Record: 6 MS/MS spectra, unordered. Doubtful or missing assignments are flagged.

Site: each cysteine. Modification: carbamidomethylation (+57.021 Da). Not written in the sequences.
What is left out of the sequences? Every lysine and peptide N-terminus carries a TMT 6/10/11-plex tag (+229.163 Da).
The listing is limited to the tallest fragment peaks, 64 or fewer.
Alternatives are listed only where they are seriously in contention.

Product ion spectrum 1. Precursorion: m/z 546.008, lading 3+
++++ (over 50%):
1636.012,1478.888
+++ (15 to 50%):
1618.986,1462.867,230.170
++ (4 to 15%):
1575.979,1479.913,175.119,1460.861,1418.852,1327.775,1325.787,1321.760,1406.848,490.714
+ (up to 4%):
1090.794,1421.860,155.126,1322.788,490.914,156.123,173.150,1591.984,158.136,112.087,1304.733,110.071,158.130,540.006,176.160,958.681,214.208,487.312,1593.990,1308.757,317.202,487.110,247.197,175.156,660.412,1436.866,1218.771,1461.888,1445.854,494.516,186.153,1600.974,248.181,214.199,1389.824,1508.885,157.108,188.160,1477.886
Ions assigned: {"175.119": "y(1)", "1218.771": "y(7)", "660.412": "y(8)++", "317.202": "b(1)", "1461.888": "b(8)", "157.108": "y(1)-H2O", "540.006": "precursor-H2O+++", "1636.012": "precursor", "112.087": "Imm-R-NH3", "230.170": "intact tag"}
ID: STGSKKANR
P(correct): 0.55

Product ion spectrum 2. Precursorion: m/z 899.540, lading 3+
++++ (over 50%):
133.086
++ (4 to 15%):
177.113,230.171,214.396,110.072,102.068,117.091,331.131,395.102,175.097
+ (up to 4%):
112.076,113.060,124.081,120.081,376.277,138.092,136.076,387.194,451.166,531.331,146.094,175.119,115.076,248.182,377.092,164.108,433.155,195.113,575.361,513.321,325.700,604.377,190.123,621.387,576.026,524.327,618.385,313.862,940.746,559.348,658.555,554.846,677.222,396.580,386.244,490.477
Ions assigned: nothing assigned
ID: not identified

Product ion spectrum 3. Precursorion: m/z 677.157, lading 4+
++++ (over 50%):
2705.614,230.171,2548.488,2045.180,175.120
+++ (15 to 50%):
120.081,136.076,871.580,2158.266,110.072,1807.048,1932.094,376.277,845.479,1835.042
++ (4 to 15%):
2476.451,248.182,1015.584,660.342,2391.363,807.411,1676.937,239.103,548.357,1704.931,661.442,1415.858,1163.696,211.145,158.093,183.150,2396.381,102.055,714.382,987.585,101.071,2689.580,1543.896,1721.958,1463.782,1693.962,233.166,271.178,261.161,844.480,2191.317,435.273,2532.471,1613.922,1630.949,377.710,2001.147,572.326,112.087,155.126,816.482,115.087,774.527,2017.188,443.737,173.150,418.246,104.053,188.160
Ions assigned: {"175.120": "y(1)", "435.273": "y(3)", "548.357": "y(4)", "661.442": "y(5)", "774.527": "y(6)", "871.580": "y(7)", "2191.317": "y(16)", "572.326": "b(4)", "1163.696": "b(7)", "1721.958": "b(11)", "1835.042": "b(12)", "1932.094": "b(13)", "2045.180": "b(14)", "2158.266": "b(15)", "158.093": "y(1)-NH3", "271.178": "y(2)-NH3", "418.246": "y(3)-NH3", "1415.858": "b(9)-NH3", "1704.931": "b(11)-NH3", "1693.962": "a(11)", "1807.048": "a(12)", "2017.188": "a(14)", "2705.614": "precursor", "102.055": "Imm-E", "110.072": "Imm-H", "112.087": "Imm-R-NH3", "120.081": "Imm-F", "230.171": "intact tag"}
ID: PSTGPHKLRECLPLIIFLR
P(correct): 0.90
Chemical formula: C119[13C]8H211N31[15N]2O29S

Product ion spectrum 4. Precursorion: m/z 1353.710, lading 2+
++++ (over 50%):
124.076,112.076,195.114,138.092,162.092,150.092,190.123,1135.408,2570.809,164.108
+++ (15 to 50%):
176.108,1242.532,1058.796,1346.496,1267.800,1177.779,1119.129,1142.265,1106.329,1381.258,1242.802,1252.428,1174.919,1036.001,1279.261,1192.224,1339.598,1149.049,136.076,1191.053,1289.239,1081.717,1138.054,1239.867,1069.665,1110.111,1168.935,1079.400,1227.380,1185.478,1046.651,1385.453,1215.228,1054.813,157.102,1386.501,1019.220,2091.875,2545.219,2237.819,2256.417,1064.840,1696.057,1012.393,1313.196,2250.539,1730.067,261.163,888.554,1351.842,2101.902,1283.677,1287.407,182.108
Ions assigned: nothing assigned
ID: unidentified

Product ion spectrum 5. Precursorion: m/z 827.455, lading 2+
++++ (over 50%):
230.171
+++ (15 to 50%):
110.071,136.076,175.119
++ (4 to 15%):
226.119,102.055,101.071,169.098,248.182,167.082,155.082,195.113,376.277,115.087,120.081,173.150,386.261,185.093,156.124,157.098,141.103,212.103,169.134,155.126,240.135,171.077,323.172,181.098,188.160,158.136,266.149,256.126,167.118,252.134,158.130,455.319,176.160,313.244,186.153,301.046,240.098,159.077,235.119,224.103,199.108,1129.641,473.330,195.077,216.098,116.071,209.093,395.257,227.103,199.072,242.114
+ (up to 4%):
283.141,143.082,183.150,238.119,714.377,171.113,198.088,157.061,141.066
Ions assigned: nothing assigned
ID: not identified

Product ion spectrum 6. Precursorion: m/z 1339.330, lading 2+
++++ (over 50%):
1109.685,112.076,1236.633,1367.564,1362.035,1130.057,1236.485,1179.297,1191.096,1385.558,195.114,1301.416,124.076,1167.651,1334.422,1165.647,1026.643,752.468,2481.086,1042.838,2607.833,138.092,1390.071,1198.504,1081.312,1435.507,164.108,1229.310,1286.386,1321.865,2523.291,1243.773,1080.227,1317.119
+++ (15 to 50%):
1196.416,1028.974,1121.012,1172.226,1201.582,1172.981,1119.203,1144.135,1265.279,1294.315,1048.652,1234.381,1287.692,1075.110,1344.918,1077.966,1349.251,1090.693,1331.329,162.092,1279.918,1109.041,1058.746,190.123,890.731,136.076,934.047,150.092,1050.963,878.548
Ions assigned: nothing assigned
ID: no peptide assigned

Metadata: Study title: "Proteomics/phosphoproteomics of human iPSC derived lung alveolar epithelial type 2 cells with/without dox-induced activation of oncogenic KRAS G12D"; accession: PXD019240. The origin of the sample is Homo sapiens. Digested with trypsin. The instrument used was Q Exactive HF-X. Fragments with a clear isotope pattern were recalculated as singly charged ions.